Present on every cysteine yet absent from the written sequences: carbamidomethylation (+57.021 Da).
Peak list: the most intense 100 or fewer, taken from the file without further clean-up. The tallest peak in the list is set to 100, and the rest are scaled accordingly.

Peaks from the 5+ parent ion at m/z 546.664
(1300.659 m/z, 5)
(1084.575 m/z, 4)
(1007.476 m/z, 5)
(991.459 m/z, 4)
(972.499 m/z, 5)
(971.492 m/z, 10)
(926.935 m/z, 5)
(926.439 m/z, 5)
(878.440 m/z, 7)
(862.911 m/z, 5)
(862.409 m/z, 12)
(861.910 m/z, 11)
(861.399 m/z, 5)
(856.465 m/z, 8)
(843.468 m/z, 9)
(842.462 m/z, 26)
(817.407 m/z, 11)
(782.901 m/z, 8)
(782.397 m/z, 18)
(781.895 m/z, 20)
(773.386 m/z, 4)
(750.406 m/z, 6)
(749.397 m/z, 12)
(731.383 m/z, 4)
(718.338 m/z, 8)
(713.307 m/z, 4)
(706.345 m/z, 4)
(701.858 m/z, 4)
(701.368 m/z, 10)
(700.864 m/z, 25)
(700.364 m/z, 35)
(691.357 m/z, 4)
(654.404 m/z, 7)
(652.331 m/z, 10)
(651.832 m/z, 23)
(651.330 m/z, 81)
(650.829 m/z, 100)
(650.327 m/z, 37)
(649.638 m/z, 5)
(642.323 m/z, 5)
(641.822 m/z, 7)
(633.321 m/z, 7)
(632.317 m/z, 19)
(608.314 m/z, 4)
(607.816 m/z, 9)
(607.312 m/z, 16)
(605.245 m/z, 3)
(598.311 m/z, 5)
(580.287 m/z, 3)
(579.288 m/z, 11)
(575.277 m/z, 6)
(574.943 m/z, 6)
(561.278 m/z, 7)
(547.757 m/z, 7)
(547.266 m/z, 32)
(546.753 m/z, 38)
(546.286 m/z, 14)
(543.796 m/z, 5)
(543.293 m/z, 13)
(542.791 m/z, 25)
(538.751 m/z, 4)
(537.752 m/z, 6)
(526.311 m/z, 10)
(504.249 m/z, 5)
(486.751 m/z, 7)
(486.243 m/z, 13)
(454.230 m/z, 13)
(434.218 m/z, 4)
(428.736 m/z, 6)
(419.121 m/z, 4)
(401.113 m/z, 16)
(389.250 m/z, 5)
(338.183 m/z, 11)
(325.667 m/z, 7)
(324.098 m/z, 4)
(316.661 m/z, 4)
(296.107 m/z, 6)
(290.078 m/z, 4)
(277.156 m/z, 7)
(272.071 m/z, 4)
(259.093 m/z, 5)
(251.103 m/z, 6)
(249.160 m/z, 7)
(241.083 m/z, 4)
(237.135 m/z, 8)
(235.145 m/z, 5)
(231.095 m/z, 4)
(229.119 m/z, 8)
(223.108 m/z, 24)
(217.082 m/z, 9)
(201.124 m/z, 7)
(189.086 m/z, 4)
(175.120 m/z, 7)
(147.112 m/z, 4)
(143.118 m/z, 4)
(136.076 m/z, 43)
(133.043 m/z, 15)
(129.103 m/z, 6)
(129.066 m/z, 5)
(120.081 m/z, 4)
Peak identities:
129.07: int GA
133.04: immonium C(cam)
136.08: immonium Y
175.12: y1
189.09: int SE-CO
201.12: int VE-CO
217.08: int SE
229.12: int VE
237.14: b2
241.08: int EE-H2O
259.09: int EE
272.07: int EC-H2O
290.08: int EC
316.66: b7-H2O^2+
325.67: b7^2+
338.18: b3
389.25: y3
401.11: int EEC-H2O
419.12: int EEC
428.74: y7^2+
434.22: y11^3+
504.25: b10^2+
526.31: y4
542.79: y9^2+
543.29: y9^2+ iso1
543.80: y9^2+ iso2
561.28: b6-H2O
574.94: y14^3+
575.28: y14^3+ iso1
579.29: b6
580.29: b6 iso1
598.31: y10-H2O^2+
607.31: y10^2+
607.82: y10^2+ iso1
608.31: y10^2+ iso2
632.32: b7-H2O
633.32: b7-H2O iso1
641.82: y11-H2O^2+
642.32: y11-H2O^2+ iso1
650.33: b7
650.83: y11^2+
651.33: y11^2+ iso1
651.83: y11^2+ iso2
652.33: y11^2+ iso3
654.40: y5
691.36: y12-H2O^2+
700.36: y12^2+
700.86: y12^2+ iso1
701.37: y12^2+ iso2
731.38: b8-H2O
749.40: b8
750.41: b8 iso1
773.39: y13-NH3^2+
781.90: y13^2+
782.40: y13^2+ iso1
782.90: y13^2+ iso2
856.47: y7
861.91: y14^2+
862.41: y14^2+ iso1
862.91: y14^2+ iso2
878.44: b9
926.44: y15^2+
926.94: y15^2+ iso1
971.49: y8
972.50: y8 iso1
1007.48: b10
1084.58: y9
1300.66: y11
Best match: VHTPSGAVEECYVSELDSDKHTIR - high
Mods: only the fixed ones | Matched intensity: 74% | Backbone bonds with an ion: 18 of 23 | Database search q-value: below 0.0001 | From protein: Filamin-C (Flnc, Q8VHX6) | Precursor neutral mass: 2728.284 Da

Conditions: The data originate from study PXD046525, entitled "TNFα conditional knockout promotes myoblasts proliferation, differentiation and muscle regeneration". Source species: Mus musculus. The digestion used trypsin. Acquired on Orbitrap Exploris 480 with HCD.